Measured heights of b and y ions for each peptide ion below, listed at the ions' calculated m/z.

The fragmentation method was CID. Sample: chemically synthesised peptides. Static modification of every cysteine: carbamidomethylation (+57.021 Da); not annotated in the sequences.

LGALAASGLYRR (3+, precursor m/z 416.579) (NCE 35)
(166.114, 1) y2^2
(171.113, 137) b2
(175.119, 10) y1
(242.150, 113) b3
(304.187, 2) y4^2
(331.220, 2) y2
(355.234, 58) b4
(426.271, 24) b5
(494.283, 6) y3
(497.308, 7) b6
(503.793, 531) y9^2
(539.312, 999) y10^2
(567.823, 316) y11^2
(584.340, 2) b7
(607.367, 1) y4
(641.362, 1) b8
(664.389, 1) y5
(751.421, 1) y6
(754.446, 1) b9
(822.458, 1) y7
(917.509, 1) b10

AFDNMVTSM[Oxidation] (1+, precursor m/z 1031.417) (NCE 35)
(334.140, 25) b3
(354.133, 100) y3
(448.183, 39) b4
(453.201, 218) y4
(579.223, 315) b5
(584.242, 115) y5
(678.292, 999) b6
(698.285, 92) y6
(779.339, 449) b7
(813.312, 202) y7
(866.371, 488) b8
(960.380, 29) y8

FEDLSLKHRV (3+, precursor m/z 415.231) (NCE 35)
(118.086, 1) y1
(206.127, 20) y3^2
(270.174, 6) y4^2
(274.187, 10) y2
(277.118, 179) b2
(326.716, 11) y5^2
(370.232, 50) y6^2
(392.145, 50) b3
(411.246, 14) y3
(426.774, 139) y7^2
(484.288, 999) y8^2
(505.229, 2) b4
(539.341, 118) y4
(548.809, 518) y9^2
(592.261, 4) b5
(652.425, 5) y5
(705.345, 5) b6
(739.457, 6) y6
(833.440, 1) b7
(852.541, 1) y7
(970.499, 1) b8

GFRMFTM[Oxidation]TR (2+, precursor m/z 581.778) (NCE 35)
(175.119, 376) y1
(205.097, 19) b2
(276.167, 189) y2
(320.157, 45) b5^2
(336.163, 75) y5^2
(361.198, 340) b3
(423.202, 679) y3
(444.199, 217) b7^2
(492.239, 223) b4
(494.723, 195) b8^2
(524.250, 271) y4
(553.268, 999) y8^2
(639.307, 209) b5
(671.318, 310) y5
(740.355, 198) b6
(802.359, 435) y6
(887.390, 265) b7
(958.460, 55) y7
(988.438, 411) b8

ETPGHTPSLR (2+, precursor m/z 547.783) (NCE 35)
(175.119, 53) y1
(231.098, 9) b2
(287.171, 1) y5^2
(288.203, 9) y2
(312.143, 2) b6^2
(328.150, 2) b3
(355.701, 53) y6^2
(360.669, 1) b7^2
(375.235, 143) y3
(384.212, 23) y7^2
(385.172, 47) b4
(404.185, 9) b8^2
(432.738, 999) y8^2
(472.288, 146) y4
(483.262, 186) y9^2
(522.231, 34) b5
(573.336, 126) y5
(623.278, 29) b6
(710.394, 13) y6
(720.331, 27) b7
(767.416, 23) y7
(864.469, 61) y8
(920.447, 20) b9
(965.516, 2) y9

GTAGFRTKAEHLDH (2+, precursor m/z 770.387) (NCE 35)
(230.114, 1) b3
(271.104, 32) y2
(287.135, 1) b4
(384.188, 27) y3
(434.203, 1) b5
(445.746, 1) b9^2
(475.738, 1) y8^2
(521.247, 52) y4
(553.789, 2) y9^2
(578.797, 60) b11^2
(590.305, 18) b6
(627.323, 6) y10^2
(635.339, 123) b12^2
(650.289, 18) y5
(655.834, 11) y11^2
(691.352, 20) b7
(692.852, 999) b13^2
(721.326, 34) y6
(741.876, 1) y13^2
(819.447, 52) b8
(849.421, 7) y7
(890.484, 42) b9
(950.469, 12) y8
(1019.527, 136) b10
(1106.570, 4) y9
(1156.586, 75) b11
(1253.639, 2) y10
(1269.670, 100) b12
(1310.660, 1) y11
(1381.697, 1) y12
(1384.697, 132) b13

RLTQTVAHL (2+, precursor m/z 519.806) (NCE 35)
(220.137, 1) y4^2
(250.153, 1) b4^2
(269.161, 235) y2
(270.192, 27) b2
(270.661, 1) y5^2
(300.677, 3) b5^2
(340.198, 105) y3
(350.211, 26) b6^2
(371.240, 10) b3
(385.214, 1) y7^2
(385.730, 17) b7^2
(439.266, 26) y4
(441.756, 4) y8^2
(454.259, 999) b8^2
(499.299, 23) b4
(540.314, 14) y5
(600.346, 40) b5
(668.373, 5) y6
(699.415, 241) b6
(769.420, 8) y7
(770.452, 899) b7
(882.504, 12) y8
(907.511, 17) b8